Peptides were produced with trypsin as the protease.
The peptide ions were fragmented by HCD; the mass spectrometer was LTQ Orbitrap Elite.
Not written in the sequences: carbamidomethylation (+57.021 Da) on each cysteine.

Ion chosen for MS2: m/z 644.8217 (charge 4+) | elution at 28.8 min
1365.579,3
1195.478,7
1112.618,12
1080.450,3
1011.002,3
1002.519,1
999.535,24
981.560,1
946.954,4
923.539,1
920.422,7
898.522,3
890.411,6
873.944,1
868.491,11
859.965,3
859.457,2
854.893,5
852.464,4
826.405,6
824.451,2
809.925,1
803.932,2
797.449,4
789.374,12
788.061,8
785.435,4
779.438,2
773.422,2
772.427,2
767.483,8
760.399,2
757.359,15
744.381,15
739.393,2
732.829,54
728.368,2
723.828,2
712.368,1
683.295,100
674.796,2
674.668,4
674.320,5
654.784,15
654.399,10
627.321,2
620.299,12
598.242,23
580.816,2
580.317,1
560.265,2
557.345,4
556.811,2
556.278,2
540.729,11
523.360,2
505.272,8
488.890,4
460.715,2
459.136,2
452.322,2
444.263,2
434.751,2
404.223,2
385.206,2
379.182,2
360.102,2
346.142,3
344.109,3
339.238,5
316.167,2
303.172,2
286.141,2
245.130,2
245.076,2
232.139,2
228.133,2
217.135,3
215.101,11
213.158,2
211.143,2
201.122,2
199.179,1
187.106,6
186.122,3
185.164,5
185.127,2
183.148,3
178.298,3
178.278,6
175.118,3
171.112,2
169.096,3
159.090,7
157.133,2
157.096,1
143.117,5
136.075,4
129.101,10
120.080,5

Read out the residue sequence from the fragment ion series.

Precursor at m/z 644.8217 and 4+, hence neutral mass 2575.258 Da.

y series, C-terminal residue first, counted from water plus a proton (19.018):
y1 175.118: +156.100 = R
y2 232.139: +57.021 = G
y3 303.172: +71.033 = A
y4 404.223: +101.051 = T
y5 505.272: +101.049 = T
y6 620.299: +115.027 = D
y7 757.359: +137.060 = H
y8 920.422: +163.063 = Y
y9 1080.450: +160.028 = C(+57.02)
y10 1195.478: +115.028 = D
y12 1365.579: +170.101 = a gap that could be A + V, or G + L/I
Taking the last y ion from MH+ leaves 1210.69 = an open gap

For the b series, read from the N-terminus and start from a proton (1.007):
b2 215.101: +214.094 = a gap that could be D + V
b3 346.142: +131.041 = M
b5 556.278: +210.136 = a gap that could be L/I + P
b7 797.449: +241.171 = a gap that could be K + L/I
b8 868.491: +71.042 = A
b9 999.535: +131.044 = M
b10 1112.618: +113.083 = L/I

Joining the ladders at b 1112.618 and y 1365.579: 99.08 = V

That gives [214.094]M[210.136][241.171]AMLV[170.101]DCYHDTTAGR; these steps do not settle the rest. L is written for L/I.

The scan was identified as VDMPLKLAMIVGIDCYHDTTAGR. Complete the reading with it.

214.094: VD, 214.095 by calculation
210.136: PL, 210.137 by calculation
241.171: KL, 241.179 by calculation
170.101: GI, 170.106 by calculation
Its calculated mass is 2575.260 Da, and the precursor gives 2575.258.

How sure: 99%
Peak assignments: int(VG-CO) (129.10), Imm-Y (136.08), int(GI-CO) (143.12), int(VG) (157.10), int(LA-CO) (157.13), int(GI) (171.11), y1 (175.12), int(PL-CO) (183.15), int(LA) (185.13), int(IV-CO) (185.16), a2 (187.11), int(PL) (211.14), int(IV) (213.16), b2 (215.10), int(MI-CO) (217.14), y2 (232.14), int(MI) (245.13), int(GID) (286.14), y3 (303.17), int(LAM) (316.17), int(PLK) (339.24), b3 (346.14), y7²⁺ (379.18), int(VGID) (385.21), y4 (404.22), b8²⁺ (434.75), int(KLAM) (444.26), int(PLKL) (452.32), y8²⁺ (460.72), y13³⁺ (488.89), y5 (505.27), int(PLKLA) (523.36), y9²⁺ (540.73), b5 (556.28), b10²⁺ (556.81), y10²⁺ (598.24), y6 (620.30), int(PLKLAM) (654.40), y11²⁺ (654.78), y12²⁺ (683.30), y13-H2O²⁺ (723.83), y13²⁺ (732.83), y20³⁺ (744.38), y7 (757.36), b7-H2O (779.44), y21³⁺ (788.06), y14²⁺ (789.37), b7 (797.45), y22³⁺ (826.41), y15²⁺ (854.89), b8 (868.49), y16²⁺ (890.41), y8 (920.42), y17²⁺ (946.95), b9 (999.54), y18²⁺ (1011.00), y9 (1080.45), b10 (1112.62), y10 (1195.48), y12 (1365.58)